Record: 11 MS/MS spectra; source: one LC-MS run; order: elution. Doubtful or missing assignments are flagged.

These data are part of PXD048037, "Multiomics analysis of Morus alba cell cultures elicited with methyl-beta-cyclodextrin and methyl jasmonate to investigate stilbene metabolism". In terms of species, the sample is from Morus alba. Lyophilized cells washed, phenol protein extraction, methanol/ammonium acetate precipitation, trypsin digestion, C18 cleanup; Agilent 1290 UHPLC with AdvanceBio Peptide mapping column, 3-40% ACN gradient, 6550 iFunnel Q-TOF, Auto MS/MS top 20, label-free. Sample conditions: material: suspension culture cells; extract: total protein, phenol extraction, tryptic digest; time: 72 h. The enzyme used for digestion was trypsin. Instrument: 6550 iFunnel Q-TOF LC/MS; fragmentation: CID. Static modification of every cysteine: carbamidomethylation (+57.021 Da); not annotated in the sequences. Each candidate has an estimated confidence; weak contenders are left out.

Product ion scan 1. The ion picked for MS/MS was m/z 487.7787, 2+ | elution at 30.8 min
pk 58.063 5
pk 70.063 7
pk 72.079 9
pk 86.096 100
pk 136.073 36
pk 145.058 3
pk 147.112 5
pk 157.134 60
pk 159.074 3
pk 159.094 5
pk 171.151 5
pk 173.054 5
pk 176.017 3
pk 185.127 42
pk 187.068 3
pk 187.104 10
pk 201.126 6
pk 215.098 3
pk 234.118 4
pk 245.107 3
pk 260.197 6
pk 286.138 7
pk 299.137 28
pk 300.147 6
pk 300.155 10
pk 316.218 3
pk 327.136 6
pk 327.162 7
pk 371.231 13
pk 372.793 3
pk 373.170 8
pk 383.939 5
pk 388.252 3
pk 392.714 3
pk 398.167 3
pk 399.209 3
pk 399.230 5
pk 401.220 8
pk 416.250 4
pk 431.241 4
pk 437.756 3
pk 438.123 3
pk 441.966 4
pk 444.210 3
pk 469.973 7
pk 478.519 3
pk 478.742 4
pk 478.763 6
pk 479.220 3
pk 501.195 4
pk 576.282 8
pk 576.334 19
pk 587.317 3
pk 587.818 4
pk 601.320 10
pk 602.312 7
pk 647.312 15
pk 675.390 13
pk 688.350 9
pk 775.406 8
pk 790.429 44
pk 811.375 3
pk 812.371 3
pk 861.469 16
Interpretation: LADVSTQLK (confidence 0.99)
Chemical formula: C42H75N11O15
Bond coverage: 7 of 8
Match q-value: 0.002
Specificity: one end was not made by the enzyme
Assigned peaks:
72.079 immonium V
86.096 immonium L/I
147.112 y1+
157.134 a2+
185.127 b2+
260.197 y2+
286.138 internal ADV
300.155 b3+
371.231 y3-NH3+
373.170 internal ADVS
388.252 y3+
399.230 b4+
431.241 y8++
576.334 y5+
675.390 y6+
790.429 y7+
861.469 y8+

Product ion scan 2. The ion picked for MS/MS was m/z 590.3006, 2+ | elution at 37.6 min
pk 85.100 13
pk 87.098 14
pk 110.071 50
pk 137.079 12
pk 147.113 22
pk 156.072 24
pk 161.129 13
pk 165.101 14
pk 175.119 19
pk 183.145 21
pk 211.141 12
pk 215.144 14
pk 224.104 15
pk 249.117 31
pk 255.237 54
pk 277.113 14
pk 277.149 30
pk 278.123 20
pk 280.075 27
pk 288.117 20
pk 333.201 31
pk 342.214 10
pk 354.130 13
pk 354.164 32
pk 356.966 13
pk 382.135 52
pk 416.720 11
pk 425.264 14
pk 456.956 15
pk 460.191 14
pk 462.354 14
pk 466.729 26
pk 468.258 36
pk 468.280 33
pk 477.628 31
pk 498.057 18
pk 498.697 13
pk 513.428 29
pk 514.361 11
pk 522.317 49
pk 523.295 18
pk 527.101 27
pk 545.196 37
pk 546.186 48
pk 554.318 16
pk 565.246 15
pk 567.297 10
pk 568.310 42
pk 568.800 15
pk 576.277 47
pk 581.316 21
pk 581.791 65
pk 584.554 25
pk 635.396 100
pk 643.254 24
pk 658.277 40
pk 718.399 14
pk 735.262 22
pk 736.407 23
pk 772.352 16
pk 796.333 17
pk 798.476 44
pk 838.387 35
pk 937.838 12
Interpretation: (fo)-TDHYLPIHR (confidence 0.75); alternatively T(fo)DHYLPIHR (confidence 0.15)
Localization is not certain.
Assigned peaks, taking the likeliest candidate:
110.071 immonium H
175.119 y1+
382.135 b3+
425.264 y3+
468.258 y7++
522.317 y4+
545.196 b4+
581.791 prec-NH3++
635.396 y5+
658.277 b5+
798.476 y6+

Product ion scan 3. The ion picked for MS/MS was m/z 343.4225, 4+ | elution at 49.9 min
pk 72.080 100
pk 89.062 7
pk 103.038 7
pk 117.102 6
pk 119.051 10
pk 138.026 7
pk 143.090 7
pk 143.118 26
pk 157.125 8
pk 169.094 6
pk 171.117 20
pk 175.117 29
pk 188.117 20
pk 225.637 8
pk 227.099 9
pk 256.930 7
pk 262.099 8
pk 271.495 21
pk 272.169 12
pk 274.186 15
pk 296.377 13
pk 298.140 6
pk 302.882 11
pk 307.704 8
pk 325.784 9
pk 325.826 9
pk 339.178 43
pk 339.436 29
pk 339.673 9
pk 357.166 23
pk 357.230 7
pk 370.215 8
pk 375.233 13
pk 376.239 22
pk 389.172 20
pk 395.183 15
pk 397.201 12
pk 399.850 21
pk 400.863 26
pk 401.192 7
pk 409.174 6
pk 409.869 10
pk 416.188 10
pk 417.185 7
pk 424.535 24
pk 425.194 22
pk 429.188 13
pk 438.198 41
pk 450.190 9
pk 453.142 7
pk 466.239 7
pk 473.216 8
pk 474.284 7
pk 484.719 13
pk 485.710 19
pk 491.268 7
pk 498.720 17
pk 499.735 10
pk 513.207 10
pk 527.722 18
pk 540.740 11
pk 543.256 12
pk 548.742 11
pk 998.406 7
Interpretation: VAPEVVAEYTVR plus a calcium ion in place of two protons (+37.947 Da), site not determined (confidence 0.40)
Assigned peaks:
72.080 immonium V
143.118 a2+
175.117 y1+
188.117 y3++
274.186 y2+
357.230 y3-H2O+
375.233 y3+
397.201 b4+
429.188 y7-H2O++
438.198 y7++
543.256 y9-H2O++

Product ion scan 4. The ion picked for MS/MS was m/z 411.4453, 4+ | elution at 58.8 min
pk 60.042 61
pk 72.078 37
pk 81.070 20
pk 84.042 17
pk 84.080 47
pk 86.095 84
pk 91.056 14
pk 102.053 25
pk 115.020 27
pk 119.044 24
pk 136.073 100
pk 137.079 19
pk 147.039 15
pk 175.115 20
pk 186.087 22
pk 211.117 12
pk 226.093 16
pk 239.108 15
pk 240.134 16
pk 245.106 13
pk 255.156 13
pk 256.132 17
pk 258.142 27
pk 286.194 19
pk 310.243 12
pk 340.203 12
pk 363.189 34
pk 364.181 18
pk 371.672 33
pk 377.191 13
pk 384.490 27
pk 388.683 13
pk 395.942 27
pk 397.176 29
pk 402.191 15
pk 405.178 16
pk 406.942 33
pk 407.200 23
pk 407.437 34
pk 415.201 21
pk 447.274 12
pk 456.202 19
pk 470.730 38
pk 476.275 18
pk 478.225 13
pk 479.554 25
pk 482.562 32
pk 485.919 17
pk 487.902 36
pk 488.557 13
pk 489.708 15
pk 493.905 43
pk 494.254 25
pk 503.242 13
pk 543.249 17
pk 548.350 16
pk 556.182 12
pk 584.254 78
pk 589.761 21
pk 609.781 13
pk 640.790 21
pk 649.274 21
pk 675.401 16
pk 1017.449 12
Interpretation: none found

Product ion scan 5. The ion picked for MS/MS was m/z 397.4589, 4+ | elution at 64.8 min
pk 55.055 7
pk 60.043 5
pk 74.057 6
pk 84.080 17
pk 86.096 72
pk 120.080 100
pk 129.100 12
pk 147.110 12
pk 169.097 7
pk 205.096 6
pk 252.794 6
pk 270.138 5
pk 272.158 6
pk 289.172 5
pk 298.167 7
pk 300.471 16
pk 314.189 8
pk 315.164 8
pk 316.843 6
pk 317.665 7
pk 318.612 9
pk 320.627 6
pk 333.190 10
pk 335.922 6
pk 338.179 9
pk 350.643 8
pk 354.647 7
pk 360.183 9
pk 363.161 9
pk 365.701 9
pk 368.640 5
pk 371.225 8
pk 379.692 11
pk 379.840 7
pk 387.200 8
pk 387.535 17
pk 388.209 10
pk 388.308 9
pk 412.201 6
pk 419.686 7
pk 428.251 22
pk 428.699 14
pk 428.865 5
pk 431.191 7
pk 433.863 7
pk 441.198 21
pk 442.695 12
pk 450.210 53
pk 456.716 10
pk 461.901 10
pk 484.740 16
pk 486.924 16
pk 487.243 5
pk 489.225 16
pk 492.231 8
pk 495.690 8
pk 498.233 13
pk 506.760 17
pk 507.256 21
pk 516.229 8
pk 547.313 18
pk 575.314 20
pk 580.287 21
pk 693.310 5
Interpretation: no peptide assigned

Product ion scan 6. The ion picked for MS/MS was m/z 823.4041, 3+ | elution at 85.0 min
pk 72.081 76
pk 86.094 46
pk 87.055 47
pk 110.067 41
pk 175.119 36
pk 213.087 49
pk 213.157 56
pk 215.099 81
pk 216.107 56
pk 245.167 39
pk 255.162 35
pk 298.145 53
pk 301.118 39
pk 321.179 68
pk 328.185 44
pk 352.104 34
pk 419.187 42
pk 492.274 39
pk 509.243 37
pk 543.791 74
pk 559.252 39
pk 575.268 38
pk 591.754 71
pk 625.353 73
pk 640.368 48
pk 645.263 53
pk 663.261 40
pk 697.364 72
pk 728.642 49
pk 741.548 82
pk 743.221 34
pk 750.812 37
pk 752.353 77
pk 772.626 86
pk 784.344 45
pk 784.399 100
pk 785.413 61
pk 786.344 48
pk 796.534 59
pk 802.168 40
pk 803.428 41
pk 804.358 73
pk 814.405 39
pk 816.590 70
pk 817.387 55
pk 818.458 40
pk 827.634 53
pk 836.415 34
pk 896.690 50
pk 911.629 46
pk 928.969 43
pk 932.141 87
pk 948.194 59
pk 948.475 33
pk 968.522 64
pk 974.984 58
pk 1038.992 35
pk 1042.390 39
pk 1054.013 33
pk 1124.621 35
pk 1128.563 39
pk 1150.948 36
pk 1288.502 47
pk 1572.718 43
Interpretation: DVFGTMGLSDQDIVALSGGHTLGR with a sodium ion in place of a proton (+21.982 Da) (unlocalised) (confidence 0.40)
Assigned peaks:
72.081 immonium V
86.094 immonium L/I
175.119 y1+
215.099 b2+
328.185 internal DIV
419.187 b4+
697.364 y7+
784.399 y8+
817.387 prec-H2O+++
968.522 y10+
974.984 y19++
1054.013 y21++
1288.502 b12+

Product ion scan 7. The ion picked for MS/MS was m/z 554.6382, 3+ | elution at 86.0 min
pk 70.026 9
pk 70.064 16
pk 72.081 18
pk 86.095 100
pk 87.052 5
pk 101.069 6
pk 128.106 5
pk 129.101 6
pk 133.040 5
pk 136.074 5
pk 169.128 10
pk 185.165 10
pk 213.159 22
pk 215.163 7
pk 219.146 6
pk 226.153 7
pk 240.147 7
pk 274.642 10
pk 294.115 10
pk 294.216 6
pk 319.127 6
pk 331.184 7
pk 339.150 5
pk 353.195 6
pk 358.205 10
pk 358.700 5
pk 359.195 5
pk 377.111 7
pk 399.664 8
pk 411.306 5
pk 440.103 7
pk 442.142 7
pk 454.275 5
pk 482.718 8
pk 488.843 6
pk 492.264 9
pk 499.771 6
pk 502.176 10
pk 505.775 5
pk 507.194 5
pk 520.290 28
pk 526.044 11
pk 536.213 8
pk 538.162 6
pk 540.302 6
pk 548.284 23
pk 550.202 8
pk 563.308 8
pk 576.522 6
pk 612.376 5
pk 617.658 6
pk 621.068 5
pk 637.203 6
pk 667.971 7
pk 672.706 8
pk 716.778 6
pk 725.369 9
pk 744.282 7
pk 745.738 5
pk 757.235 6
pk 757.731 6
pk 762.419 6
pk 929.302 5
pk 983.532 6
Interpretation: none found

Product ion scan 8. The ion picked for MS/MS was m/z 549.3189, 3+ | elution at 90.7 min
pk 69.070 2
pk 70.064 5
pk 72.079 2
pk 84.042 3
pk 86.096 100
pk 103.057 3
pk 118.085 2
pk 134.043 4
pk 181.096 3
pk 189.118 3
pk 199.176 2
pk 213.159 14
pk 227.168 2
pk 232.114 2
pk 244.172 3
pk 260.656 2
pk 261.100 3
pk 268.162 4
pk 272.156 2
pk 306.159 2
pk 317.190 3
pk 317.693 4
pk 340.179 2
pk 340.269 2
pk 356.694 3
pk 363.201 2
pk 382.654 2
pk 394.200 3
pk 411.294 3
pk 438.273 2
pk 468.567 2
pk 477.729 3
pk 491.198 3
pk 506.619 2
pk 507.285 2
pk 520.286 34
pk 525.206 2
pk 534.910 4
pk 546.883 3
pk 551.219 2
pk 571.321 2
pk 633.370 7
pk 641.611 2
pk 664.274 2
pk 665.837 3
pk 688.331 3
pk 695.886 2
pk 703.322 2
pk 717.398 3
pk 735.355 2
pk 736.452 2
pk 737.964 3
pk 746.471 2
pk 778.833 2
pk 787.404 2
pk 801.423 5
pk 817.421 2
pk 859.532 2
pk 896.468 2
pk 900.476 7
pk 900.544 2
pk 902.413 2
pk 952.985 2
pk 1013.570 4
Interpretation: VLVVCSELLIPTFR (confidence 0.75)
Assigned peaks:
70.064 immonium P
72.079 immonium V
86.096 immonium L/I
213.159 b2+
317.190 y5++
411.294 b4+
520.286 y4+
571.321 b5+
633.370 y5+
717.398 y12++
787.404 b7+
859.532 y7+
900.476 b8+
1013.570 b9+

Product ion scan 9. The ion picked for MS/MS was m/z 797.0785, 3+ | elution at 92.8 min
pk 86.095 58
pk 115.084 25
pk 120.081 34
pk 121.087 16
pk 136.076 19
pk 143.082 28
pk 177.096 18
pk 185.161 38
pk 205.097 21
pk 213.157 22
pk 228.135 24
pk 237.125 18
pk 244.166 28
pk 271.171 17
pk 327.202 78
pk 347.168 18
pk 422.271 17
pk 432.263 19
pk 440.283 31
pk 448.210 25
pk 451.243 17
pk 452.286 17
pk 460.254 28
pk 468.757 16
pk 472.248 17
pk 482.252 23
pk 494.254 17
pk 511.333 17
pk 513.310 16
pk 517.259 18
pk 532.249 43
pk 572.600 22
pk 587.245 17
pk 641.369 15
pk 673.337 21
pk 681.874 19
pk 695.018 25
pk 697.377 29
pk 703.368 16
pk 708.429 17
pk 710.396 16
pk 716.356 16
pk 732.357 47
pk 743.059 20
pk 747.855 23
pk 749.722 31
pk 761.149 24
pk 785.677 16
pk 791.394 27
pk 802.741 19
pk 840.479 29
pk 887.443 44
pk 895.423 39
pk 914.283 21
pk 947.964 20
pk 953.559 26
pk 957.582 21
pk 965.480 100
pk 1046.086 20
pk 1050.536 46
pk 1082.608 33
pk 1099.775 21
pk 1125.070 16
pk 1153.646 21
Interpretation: unassigned

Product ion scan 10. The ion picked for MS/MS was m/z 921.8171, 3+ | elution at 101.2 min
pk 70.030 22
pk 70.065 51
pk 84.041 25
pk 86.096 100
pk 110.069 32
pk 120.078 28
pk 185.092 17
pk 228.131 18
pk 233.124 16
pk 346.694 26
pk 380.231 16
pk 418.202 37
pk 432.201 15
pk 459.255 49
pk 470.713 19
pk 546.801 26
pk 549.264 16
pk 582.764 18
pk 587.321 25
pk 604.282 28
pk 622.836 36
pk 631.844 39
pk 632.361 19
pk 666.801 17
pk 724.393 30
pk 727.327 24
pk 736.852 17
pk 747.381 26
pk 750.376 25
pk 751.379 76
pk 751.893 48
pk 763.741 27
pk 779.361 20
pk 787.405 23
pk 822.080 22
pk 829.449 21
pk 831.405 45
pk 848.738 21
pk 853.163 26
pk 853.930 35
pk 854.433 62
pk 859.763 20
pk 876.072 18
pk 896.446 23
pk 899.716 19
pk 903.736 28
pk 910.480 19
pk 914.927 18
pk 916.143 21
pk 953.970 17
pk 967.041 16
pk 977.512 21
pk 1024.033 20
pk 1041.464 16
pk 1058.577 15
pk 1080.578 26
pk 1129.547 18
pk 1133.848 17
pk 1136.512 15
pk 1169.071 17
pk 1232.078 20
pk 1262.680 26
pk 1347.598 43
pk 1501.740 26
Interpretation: unidentified

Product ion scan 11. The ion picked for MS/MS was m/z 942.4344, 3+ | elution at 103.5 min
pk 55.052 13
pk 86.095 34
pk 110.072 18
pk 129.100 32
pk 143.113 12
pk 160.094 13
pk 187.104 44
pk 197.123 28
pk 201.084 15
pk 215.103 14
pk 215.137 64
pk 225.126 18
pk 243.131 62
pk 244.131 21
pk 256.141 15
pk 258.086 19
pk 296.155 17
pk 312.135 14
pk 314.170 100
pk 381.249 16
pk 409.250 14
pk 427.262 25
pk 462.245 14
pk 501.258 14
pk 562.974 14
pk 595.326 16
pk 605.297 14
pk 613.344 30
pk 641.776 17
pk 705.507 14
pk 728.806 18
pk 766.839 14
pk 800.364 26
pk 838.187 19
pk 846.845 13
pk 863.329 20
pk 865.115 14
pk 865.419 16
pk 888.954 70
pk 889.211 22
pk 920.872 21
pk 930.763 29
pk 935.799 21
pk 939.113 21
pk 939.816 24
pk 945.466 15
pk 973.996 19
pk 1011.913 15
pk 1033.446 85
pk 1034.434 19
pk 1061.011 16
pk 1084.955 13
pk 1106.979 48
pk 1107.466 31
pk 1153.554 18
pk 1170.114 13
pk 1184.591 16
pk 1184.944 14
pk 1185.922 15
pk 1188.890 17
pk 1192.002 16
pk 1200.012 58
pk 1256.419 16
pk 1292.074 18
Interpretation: EIALWFPEGTVNWQSNAHPWIYE with a potassium ion in place of a proton (+37.956 Da); the site is not settled (confidence 0.40)
Assigned peaks:
86.095 immonium L/I
110.072 immonium H
215.137 a2+
225.126 b2-H2O+
243.131 b2+
314.170 b3+
409.250 b4-H2O+
427.262 b4+
595.326 b5-H2O+
613.344 b5+
1033.446 y17++
1106.979 y18++
1200.012 y19++
1292.074 y21++